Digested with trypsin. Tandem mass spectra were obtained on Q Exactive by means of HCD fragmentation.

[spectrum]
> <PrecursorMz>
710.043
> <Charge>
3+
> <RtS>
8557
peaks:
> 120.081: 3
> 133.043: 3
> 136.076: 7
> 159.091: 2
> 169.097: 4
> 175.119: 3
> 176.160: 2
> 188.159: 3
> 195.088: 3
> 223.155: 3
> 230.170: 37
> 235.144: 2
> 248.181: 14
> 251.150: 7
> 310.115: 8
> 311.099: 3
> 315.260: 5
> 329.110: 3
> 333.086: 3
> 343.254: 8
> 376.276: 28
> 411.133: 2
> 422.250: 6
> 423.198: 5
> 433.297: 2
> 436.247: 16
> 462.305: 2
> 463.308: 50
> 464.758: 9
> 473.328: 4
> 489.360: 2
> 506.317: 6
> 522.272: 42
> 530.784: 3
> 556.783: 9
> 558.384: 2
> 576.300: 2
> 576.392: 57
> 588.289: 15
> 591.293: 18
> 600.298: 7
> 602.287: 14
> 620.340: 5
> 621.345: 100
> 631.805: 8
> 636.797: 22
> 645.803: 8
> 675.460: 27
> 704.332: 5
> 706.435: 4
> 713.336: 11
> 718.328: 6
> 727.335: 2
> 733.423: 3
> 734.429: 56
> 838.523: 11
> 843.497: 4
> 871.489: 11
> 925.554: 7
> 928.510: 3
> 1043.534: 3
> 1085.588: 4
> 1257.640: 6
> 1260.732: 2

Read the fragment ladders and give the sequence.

A precursor at m/z 710.043 with charge 3+ means a neutral mass of 2127.107 Da.

In the y series, reading runs from the C-terminus and begins at water plus a proton (19.018):
y1 376.276: +357.258 = K(+229.16)
y2 463.308: +87.032 = S
y3 576.392: +113.084 = L/I
y4 675.460: +99.068 = V
y5 838.523: +163.063 = Y
y6 925.554: +87.031 = S
y7 1085.588: +160.034 = C(+57.02)
y9 1257.640: +172.052 = maybe D + G; order not shown
How far from the last y ion to MH+? 870.47 = an unassigned stretch

b series, read from the N-terminus, starting from a proton (1.007):
b1 343.254: +342.247 = L/I with the terminal +229.16
b2 506.317: +163.063 = Y
b3 621.345: +115.028 = D
b4 734.429: +113.084 = L/I
b5 871.489: +137.060 = H
b6 928.510: +57.021 = G
b7 1043.534: +115.024 = D

The peptide (+229.16)-LYDLHGDC(+57.02)SYVLSK(+229.16) is the match, with a theoretical mass of 2127.108 Da. The masses do not tell L from I, so that choice is not read from the ladders.

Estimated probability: 0.99
Fragment assignments: 133.043 C(cam) immonium | 136.076 Y immonium | 195.088 internal-HG | 223.155 y2-H2O²⁺ | 230.170 cleaved tag | 251.150 internal-LH | 310.115 internal-HGD | 315.260 a1 | 333.086 internal-GDC(+57.02) | 343.254 b1 | 376.276 y1 | 411.133 internal-C(+57.02)SY | 423.198 internal-DLHG | 436.247 b5²⁺ | 463.308 y2 | 464.758 b6²⁺ | 506.317 b2 | 522.272 b7²⁺ | 558.384 y3-H2O | 576.392 y3 | 602.287 b8²⁺ | 621.345 b3 | 636.797 b9-H2O²⁺ | 645.803 b9²⁺ | 675.460 y4 | 706.435 a4 | 718.328 b10-H2O²⁺ | 727.335 b10²⁺ | 734.429 b4 | 838.523 y5 | 843.497 a5 | 871.489 b5 | 925.554 y6 | 928.510 b6 | 1043.534 b7 | 1085.588 y7 | 1257.640 y9